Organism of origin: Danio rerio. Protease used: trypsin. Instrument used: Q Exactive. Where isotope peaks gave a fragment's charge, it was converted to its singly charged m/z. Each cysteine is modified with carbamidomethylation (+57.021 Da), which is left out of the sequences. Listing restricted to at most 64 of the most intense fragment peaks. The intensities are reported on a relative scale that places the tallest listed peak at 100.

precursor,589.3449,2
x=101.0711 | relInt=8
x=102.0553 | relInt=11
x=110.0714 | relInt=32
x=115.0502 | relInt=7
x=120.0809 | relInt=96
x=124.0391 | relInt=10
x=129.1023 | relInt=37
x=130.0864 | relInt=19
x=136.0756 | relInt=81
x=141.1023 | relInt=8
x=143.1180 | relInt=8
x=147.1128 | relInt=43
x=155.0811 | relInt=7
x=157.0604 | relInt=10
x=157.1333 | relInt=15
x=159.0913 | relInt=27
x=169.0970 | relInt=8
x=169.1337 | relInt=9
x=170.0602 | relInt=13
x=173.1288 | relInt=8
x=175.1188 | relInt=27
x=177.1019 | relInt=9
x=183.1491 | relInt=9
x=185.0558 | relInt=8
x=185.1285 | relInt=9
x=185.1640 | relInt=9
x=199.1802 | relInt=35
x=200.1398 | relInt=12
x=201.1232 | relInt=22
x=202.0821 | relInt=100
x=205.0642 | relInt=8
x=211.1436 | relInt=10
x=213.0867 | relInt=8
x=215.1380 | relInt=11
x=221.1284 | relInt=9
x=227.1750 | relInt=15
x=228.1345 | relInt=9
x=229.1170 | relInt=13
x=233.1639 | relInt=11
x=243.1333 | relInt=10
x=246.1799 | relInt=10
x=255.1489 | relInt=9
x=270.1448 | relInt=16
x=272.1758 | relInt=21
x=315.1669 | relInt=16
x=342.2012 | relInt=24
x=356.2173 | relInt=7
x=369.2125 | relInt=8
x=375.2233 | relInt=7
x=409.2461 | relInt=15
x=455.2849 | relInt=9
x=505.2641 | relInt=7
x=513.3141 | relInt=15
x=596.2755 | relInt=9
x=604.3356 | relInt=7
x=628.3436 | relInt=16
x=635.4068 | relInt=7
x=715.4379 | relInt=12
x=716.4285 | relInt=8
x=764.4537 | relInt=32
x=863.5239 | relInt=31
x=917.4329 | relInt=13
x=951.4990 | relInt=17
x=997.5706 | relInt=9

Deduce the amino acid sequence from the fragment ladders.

Charge 2+ and m/z 589.3449 put the neutral mass of the precursor at 1176.675 Da.

The y series is read from the C-terminus and starts from water plus a proton (19.018):
y1 147.1128: +128.0950 = K
y2 246.1799: +99.0671 = V
y3 409.2461: +163.0662 = Y
y5 635.4068: +226.1607 = a mass that would fit L/I + L/I
y6 764.4537: +129.0469 = E
y7 863.5239: +99.0702 = V
From the last y ion to the whole peptide (MH+): 314.16 = a gap that fits K + W (order open)

b series | from N-terminus | start H+ (1.007):
b2 202.0821: +201.0748 = a gap that fits N + S (order open)
b3 315.1669: +113.0848 = L/I

These singly charged ions give only part of the sequence: <201.0748>LVE<226.1607>YVK. Mass does not tell L from I, so L stands for either.

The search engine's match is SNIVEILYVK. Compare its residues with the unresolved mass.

201.0748 = SN (calculated 201.075)
226.1607 = IL (calculated 226.168)
The whole peptide comes to 1176.675 Da, against 1176.675 measured.

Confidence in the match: near certain, 99%
Peak identities:
102.06 imm E
129.10 y1-18
130.09 y1-17
136.08 imm Y
147.11 y1
185.06 b2-17
202.08 b2
246.18 y2
315.17 b3
342.20 internal IVE
356.22 internal EIL
409.25 y3
455.28 internal IVEI
635.41 y5
764.45 y6
863.52 y7